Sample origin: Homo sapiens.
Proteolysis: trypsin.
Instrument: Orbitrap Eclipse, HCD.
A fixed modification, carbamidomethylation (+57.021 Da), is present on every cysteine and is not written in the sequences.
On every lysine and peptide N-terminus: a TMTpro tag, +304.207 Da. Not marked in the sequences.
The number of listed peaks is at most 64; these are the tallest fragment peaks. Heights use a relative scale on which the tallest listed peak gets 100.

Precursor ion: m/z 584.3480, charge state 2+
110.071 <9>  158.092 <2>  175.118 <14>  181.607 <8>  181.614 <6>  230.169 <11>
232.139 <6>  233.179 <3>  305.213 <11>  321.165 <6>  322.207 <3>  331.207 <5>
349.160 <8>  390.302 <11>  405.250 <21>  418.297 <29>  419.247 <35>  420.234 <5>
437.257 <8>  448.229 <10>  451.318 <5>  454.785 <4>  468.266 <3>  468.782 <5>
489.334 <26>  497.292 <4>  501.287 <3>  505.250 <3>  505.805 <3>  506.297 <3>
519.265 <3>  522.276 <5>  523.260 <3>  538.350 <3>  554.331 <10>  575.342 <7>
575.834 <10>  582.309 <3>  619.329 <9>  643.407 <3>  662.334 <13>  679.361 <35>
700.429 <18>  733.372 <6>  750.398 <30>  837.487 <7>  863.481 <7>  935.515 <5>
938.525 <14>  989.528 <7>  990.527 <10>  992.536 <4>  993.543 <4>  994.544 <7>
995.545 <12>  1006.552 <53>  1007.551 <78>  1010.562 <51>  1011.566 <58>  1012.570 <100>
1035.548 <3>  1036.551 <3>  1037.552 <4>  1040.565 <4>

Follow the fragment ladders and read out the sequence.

Precursor at m/z 584.3480 and 2+, hence neutral mass 1166.681 Da.

From the C-terminus, the y series, with water plus one proton (19.018) as its origin:
y1 175.118: +156.100 = R
y2 232.139: +57.021 = G
y3 331.207: +99.068 = V
y4 468.266: +137.059 = H
y(n) 582.309: +114.043 = maybe N, or G + G
y(n) 679.361: +97.052 = P
y(n) 750.398: +71.037 = A
The gap from the last y ion to the whole peptide (MH+) is 417.29, which corresponds to L/I with the terminal +304.21

b series, reading in from the N-terminus, initial value a proton (1.007):
b1 418.297: +417.290 = L/I with the terminal +304.21
b2 489.334: +71.037 = A
b4 643.407: +154.073 = a gap that could be G + P
b5 700.429: +57.022 = G
b6 837.487: +137.058 = H
Remaining mass between the last b ion and MH+ - H2O: 312.19 = maybe R + R

From b 643.407, y 582.309 and the neutral mass: 57.02 = G

The matched peptide reads LAPGGHVGR and has a calculated mass of 1166.684 Da. These steps cannot tell L from I.

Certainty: almost certain
Interpreted peaks: 175.12 y1+; 232.14 y2+; 331.21 y3+; 468.27 y4+; 582.31 y6+; 679.36 y7+; 750.40 y8+; 418.30 b1+; 489.33 b2+; 643.41 b4+; 700.43 b5+; 837.49 b6+; 419.25 b6++; 468.78 b7++; 497.29 b8++; 158.09 y1-NH3+; 662.33 y7-NH3+; 733.37 y8-NH3+; 390.30 a1+; 575.34 parent-H2O++; 575.83 parent-NH3++; 349.16 int PGGH; 448.23 int PGGHV; 505.25 int PGGHVG; 110.07 Imm-H; 305.21 cleaved tag